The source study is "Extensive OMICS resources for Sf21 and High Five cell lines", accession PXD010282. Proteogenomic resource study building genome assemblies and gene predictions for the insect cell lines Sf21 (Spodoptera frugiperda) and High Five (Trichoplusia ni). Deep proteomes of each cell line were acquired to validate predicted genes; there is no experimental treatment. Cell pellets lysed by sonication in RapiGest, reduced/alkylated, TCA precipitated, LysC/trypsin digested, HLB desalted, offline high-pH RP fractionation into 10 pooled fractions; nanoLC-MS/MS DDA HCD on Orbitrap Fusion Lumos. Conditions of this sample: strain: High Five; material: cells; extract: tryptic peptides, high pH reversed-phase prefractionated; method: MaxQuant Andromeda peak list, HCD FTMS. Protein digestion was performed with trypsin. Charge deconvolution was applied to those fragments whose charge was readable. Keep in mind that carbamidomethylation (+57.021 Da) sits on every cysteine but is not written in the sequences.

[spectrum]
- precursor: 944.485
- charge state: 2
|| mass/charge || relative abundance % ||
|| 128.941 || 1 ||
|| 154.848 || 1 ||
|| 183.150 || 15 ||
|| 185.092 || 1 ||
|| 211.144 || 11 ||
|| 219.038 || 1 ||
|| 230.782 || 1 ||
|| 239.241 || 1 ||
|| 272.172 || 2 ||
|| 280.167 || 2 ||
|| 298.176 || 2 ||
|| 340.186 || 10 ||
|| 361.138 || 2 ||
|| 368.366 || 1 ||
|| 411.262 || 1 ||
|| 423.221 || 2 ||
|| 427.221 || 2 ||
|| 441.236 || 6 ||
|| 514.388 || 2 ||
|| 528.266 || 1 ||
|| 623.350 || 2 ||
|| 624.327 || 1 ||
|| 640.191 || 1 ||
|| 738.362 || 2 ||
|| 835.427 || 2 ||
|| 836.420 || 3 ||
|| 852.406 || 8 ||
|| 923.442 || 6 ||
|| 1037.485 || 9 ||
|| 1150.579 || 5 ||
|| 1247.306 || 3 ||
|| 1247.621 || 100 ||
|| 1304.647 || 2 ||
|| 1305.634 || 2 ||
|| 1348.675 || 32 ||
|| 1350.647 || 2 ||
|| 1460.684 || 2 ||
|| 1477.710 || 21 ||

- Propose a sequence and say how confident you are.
  1) LSPLETPLNANTAYMPR (prob. 0.98)

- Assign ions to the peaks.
  272.172: y2, 738.362: y6, 852.406: y7, 923.442: y8, 1037.485: y9, 1150.579: y10, 1247.621: y11, 1348.675: y12, 1477.710: y13, 298.176: b3, 411.262: b4, 1460.684: y13-NH3, 835.427: y15-H2O^2+, 280.167: b3-H2O, 183.150: internal PL-CO, 185.092: internal SP, 211.144: internal PL, 340.186: internal PLE, 427.221: internal SPLE, 441.236: internal PLET

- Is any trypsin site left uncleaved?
  The peptide contains none.

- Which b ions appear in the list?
  b3 and b4.

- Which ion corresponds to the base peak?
  The identity of the m/z 1247.621 peak is y11: the last 11 residues (PLNANTAYMPR), charge 1+.